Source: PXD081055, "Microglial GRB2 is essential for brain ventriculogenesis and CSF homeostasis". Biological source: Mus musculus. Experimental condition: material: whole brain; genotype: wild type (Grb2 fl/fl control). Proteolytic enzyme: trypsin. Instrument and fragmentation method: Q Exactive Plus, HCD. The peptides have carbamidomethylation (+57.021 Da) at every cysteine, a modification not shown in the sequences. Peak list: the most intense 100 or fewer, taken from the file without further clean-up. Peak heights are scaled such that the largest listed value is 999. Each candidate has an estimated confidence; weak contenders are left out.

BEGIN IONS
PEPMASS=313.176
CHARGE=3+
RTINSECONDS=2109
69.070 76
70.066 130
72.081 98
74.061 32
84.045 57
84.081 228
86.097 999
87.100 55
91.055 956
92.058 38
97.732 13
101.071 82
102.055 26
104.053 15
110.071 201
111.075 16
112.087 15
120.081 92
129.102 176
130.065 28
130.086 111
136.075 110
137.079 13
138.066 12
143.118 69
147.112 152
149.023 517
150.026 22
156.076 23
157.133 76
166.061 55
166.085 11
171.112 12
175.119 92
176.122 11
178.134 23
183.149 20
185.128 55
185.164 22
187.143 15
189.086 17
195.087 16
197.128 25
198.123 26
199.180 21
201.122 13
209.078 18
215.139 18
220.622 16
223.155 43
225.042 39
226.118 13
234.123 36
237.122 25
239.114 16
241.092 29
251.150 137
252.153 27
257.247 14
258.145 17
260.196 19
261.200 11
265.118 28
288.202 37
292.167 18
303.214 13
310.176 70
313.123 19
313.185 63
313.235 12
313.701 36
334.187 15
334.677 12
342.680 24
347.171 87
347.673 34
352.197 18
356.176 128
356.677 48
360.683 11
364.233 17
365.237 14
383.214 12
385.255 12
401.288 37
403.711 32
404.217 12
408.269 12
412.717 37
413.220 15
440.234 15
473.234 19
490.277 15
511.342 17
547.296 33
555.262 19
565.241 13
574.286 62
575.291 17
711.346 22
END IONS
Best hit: ILHTYYK
Confidence: very strong
Share of listed intensity explained: 43%
Bond coverage: 6 of 6
Protein match: Eukaryotic translation initiation factor 3 subunit C (Eif3c, Q8R1B4)
Position in protein: 505-511
Measured neutral mass: 936.506 Da
Annotated peaks: 74.061 is y1++, 84.081 is immonium K-NH3, 86.097 is immonium L/I, 87.100 is immonium L/I iso1, 110.071 is immonium H, 111.075 is immonium H iso1, 129.102 is y1-H2O, 130.086 is y1-NH3, 136.075 is immonium Y, 137.079 is immonium Y iso1, 147.112 is y1, 199.180 is a2, 237.122 is y3++, 292.167 is y2-H2O, 310.176 is y2, 334.187 is internal-LHT-H2O, 347.171 is y5-H2O++, 347.673 is y5-H2O++ iso1, 352.197 is internal-LHT, 356.176 is y5++, 356.677 is y5++ iso1, 364.233 is b3, 403.711 is y6-H2O++, 404.217 is y6-H2O++ iso1, 412.717 is y6++, 413.220 is y6++ iso1, 473.234 is y3, 565.241 is internal-HTYY, 574.286 is y4, 575.291 is y4 iso1, 711.346 is y5